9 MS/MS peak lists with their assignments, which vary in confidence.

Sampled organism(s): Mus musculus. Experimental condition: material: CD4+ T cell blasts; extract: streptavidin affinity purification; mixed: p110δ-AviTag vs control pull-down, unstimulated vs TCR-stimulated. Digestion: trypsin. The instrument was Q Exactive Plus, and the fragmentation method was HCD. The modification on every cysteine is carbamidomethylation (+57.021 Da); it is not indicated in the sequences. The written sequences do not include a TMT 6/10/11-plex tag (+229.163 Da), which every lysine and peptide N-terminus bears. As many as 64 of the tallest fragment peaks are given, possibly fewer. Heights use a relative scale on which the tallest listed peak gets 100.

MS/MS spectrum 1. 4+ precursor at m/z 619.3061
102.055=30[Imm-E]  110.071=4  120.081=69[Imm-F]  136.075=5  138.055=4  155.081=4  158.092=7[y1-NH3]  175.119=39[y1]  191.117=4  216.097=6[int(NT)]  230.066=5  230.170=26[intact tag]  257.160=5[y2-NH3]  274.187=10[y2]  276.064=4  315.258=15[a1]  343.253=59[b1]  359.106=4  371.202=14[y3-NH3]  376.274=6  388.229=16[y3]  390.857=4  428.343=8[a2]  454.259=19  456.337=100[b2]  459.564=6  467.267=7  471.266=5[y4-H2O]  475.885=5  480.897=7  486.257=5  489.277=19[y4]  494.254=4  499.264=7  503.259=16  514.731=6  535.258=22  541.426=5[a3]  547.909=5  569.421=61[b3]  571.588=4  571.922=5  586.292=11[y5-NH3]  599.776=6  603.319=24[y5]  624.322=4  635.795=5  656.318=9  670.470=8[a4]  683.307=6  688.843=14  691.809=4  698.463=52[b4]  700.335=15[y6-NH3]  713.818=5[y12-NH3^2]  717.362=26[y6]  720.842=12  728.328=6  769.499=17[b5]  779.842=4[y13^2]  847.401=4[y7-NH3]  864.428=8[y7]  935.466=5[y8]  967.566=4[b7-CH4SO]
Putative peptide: LLLEAM(ox)DELEVAFNNTNVR + a calcium ion in place of two protons (+37.947 Da) (site open)
Match confidence: 90%
Competing matches: nothing close
Organism: Mus musculus

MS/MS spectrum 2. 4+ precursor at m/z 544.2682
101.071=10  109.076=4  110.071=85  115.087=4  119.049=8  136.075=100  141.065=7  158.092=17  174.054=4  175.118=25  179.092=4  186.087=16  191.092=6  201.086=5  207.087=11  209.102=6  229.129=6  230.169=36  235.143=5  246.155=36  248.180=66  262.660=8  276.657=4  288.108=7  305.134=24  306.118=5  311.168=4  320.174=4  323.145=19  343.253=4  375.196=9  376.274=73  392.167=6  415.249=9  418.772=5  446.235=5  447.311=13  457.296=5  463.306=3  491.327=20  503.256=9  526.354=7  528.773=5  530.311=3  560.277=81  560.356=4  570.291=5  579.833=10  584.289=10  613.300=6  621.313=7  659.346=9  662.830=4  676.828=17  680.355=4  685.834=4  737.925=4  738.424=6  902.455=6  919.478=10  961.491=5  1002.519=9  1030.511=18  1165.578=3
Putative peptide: unidentified

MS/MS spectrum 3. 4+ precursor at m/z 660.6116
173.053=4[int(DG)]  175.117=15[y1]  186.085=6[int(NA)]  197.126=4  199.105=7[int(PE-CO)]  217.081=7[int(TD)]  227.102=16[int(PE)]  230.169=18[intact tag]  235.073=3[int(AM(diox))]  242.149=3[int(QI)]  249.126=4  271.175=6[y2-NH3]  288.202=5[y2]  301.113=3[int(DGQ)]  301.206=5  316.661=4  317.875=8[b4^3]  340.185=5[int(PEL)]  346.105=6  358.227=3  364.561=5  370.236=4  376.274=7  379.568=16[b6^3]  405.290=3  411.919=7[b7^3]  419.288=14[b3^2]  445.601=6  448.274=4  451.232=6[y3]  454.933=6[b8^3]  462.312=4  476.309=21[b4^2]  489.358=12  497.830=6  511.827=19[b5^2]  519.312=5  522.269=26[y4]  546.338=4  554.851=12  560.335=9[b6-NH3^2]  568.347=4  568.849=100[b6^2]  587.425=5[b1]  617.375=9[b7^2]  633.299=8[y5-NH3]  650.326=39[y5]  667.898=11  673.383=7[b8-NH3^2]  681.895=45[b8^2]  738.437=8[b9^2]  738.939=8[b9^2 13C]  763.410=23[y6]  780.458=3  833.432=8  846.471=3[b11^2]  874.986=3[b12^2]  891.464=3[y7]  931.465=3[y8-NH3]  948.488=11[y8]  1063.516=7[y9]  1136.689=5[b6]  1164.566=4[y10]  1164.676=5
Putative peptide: KIHNANPELTDGQIQAM(diox)LR
Match confidence: 90%
Competing matches: nothing close
Precursor mass error: -3.5 ppm
Matched intensity: 80%
Backbone bonds with an ion: 17 of 18
Organism: Mus musculus

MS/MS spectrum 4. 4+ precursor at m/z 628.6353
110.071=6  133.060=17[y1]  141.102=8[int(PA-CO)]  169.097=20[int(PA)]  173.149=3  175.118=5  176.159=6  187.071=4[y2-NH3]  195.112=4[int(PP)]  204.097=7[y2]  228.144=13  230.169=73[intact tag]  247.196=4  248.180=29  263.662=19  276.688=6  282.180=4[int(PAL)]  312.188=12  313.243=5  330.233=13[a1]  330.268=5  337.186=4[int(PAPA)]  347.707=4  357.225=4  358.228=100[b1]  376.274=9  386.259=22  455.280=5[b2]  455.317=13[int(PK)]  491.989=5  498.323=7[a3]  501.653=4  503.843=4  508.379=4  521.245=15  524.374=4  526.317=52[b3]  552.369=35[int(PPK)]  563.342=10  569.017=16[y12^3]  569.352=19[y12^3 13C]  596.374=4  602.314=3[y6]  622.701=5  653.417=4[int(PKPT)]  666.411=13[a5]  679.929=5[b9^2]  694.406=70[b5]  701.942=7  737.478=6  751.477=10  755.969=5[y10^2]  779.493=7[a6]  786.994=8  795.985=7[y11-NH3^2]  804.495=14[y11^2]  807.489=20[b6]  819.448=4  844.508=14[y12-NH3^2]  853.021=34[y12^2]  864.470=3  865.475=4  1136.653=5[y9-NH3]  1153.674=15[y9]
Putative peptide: QPAPALPPKPPKPTTVAN
Match confidence: 99%
Competing matches: nothing close
Precursor mass error: -2.9 ppm
Matched intensity: 71%
Backbone bonds with an ion: 11 of 17
Organism: Mus musculus

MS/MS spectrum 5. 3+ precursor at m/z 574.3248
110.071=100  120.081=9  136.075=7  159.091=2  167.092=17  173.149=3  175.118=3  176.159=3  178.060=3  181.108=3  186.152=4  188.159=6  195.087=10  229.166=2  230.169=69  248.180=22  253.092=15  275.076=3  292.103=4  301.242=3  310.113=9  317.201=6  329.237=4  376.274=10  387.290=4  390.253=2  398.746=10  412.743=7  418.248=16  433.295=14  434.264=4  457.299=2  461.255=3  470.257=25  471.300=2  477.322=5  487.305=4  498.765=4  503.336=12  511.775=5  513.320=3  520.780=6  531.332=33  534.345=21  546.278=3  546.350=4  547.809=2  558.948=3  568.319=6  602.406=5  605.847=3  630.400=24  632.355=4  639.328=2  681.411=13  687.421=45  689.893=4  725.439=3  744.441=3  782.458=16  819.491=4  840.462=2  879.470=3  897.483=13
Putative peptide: no confident match

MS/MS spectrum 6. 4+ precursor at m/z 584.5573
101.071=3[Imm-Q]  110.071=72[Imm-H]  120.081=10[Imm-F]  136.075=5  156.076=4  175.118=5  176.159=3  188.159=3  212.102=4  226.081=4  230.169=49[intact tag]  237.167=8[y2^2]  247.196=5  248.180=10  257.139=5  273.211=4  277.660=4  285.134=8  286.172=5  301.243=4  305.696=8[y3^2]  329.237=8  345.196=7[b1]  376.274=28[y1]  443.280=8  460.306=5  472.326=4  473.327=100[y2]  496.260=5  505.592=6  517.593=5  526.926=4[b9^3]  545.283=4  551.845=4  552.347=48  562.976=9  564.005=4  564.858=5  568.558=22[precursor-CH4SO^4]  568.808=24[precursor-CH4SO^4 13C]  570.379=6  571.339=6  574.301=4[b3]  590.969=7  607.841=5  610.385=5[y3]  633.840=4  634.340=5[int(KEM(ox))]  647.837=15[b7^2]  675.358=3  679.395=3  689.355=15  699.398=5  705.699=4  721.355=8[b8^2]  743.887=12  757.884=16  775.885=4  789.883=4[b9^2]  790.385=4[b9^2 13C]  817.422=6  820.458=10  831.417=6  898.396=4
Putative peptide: DTQAM(diox)KEM(ox)HFHPK
Match confidence: 85%
Competing matches: nothing close
Precursor mass error: -2.9 ppm
Matched intensity: 55%
Backbone bonds with an ion: 8 of 12

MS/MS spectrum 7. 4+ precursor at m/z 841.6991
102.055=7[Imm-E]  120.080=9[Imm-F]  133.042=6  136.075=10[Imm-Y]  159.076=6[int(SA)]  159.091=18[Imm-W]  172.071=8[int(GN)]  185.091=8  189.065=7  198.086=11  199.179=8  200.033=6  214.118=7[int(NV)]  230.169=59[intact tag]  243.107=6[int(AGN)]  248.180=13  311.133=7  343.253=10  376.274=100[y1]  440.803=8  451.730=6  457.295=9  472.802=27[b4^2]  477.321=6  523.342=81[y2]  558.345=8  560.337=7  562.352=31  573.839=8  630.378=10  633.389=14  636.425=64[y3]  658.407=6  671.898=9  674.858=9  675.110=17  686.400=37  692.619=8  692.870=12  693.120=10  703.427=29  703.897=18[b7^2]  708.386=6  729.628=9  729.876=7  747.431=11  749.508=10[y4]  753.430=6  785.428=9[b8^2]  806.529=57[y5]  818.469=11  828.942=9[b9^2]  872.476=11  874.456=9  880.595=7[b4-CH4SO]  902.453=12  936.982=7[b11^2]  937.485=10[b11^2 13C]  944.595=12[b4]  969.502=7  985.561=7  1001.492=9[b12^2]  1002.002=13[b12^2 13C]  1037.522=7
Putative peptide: M(ox)KPLWIM(diox)YSSEEAGSAGNVGIIFK
Match confidence: 45%
Competing matches: M(ox)KPLW(diox)IMYSSEEAGSAGNVGIIFK - 35%; MKPLW(diox)IM(ox)YSSEEAGSAGNVGIIFK - 5%

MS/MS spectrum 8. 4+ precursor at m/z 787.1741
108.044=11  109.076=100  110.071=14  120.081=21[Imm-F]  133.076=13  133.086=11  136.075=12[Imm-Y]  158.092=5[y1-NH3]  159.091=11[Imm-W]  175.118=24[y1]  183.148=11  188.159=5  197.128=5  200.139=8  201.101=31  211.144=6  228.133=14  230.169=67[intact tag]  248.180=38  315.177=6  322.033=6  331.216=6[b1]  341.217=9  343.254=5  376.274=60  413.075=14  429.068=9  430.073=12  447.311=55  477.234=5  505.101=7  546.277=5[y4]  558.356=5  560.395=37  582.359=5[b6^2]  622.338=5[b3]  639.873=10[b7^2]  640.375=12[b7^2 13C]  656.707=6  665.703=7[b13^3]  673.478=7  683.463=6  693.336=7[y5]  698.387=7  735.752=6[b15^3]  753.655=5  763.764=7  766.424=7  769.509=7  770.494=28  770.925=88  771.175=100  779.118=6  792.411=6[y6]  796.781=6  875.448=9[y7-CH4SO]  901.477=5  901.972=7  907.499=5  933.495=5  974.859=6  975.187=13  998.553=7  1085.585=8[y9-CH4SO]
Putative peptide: TYQAIKDFNREGLPLM(ox)VFANWR isolated at M+2
Match confidence: 50%
Competing matches: TYQAIKDFN(deam)REGLPLM(ox)VFANWR isolated at M+1 - 40%
Organism: Mus musculus

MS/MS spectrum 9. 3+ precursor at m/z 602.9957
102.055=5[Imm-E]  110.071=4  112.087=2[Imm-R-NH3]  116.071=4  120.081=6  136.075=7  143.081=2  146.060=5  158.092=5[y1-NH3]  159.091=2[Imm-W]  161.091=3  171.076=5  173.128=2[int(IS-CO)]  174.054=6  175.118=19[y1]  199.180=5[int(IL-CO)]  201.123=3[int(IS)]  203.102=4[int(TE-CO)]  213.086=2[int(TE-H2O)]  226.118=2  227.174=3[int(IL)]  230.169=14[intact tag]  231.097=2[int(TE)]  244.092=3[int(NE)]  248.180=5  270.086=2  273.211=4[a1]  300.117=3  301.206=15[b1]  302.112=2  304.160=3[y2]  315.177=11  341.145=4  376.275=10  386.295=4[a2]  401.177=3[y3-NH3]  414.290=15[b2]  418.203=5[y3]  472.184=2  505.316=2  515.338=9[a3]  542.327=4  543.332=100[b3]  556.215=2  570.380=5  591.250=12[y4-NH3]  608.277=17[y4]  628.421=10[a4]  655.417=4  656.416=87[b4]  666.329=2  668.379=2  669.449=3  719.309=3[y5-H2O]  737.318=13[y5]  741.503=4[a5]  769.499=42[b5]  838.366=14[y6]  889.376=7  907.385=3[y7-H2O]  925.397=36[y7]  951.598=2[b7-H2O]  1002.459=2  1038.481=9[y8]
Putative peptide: AIEILISTEW(kyn)NER
Match confidence: 90%
Competing matches: nothing close
Precursor mass error: -4.1 ppm
Matched intensity: 80%
Backbone bonds with an ion: 12 of 12
Organism: Mus musculus